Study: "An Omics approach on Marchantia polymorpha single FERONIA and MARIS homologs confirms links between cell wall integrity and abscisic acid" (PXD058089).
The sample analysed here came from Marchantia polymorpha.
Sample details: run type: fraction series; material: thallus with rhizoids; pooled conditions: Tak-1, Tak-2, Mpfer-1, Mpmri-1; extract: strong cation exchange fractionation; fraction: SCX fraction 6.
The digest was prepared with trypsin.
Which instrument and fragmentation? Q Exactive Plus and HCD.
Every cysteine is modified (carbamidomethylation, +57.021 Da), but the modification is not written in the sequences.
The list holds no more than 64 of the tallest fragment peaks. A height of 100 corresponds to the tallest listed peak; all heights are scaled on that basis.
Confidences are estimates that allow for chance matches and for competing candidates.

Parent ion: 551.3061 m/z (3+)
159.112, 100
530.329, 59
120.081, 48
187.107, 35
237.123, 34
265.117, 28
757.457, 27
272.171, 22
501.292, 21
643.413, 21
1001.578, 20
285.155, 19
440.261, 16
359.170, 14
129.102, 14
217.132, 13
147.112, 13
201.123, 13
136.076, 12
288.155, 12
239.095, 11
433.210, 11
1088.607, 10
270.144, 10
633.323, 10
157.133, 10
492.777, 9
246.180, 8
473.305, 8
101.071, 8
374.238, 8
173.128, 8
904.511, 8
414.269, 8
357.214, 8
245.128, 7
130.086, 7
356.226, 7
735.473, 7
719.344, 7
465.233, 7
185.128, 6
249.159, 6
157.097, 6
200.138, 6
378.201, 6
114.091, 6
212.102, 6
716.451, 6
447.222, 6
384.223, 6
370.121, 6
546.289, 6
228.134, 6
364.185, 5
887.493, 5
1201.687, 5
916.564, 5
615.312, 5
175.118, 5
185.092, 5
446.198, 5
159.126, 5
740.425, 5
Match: SVTYLSPFNLGVQVK
Reliability: confident, 99%
Mods: none | Formula: C77H122N18O22 | Calculated mass: 1650.8981 Da | Precursor mass error: -1.0 ppm | Bonds covered: 13 of 14 | Measured neutral mass: 1650.896 Da | Order not fixed by the main ion series: S1-V2
What each peak is:
159.112, 100 [a_2]
530.329, 59 [y_5]
120.081, 48 [imm(F)]
187.107, 35 [b_2]
237.123, 34 [internal TY-CO]
265.117, 28 [internal TY]
757.457, 27 [y_7]
272.171, 22 [none]
501.292, 21 [y_9^2]
643.413, 21 [y_6]
1001.578, 20 [y_9]
285.155, 19 [internal NLG]
440.261, 16 [none]
359.170, 14 [internal PFN]
129.102, 14 [y_1-H2O]
217.132, 13 [internal PF-CO]
147.112, 13 [y_1]
201.123, 13 [internal VT]
136.076, 12 [imm(Y)]
288.155, 12 [b_3]
239.095, 11 [none]
433.210, 11 [b_4-H2O]
1088.607, 10 [y_10]
270.144, 10 [b_3-H2O]
633.323, 10 [b_6-H2O]
157.133, 10 [none]
492.777, 9 [y_9-NH3^2]
246.180, 8 [y_2]
473.305, 8 [y_4]
101.071, 8 [imm(Q)]
374.238, 8 [y_3]
173.128, 8 [internal VT-CO]
904.511, 8 [y_8]
414.269, 8 [none]
357.214, 8 [y_3-NH3]
245.128, 7 [internal PF]
130.086, 7 [y_1-NH3]
356.226, 7 [y_3-H2O]
735.473, 7 [none]
719.344, 7 [none]
465.233, 7 [internal TYLS]
185.128, 6 [none]
249.159, 6 [none]
157.097, 6 [internal GV]
200.138, 6 [internal NL-CO]
378.201, 6 [internal TYL]
114.091, 6 [none]
212.102, 6 [none]
716.451, 6 [none]
447.222, 6 [none]
384.223, 6 [internal NLGV]
370.121, 6 [none]
546.289, 6 [b_5-H2O]
228.134, 6 [internal NL]
364.185, 5 [internal VTY]
887.493, 5 [y_8-NH3]
1201.687, 5 [y_11]
916.564, 5 [none]
615.312, 5 [none]
175.118, 5 [none]
185.092, 5 [internal SP]
446.198, 5 [none]
159.126, 5 [none]
740.425, 5 [y_7-NH3]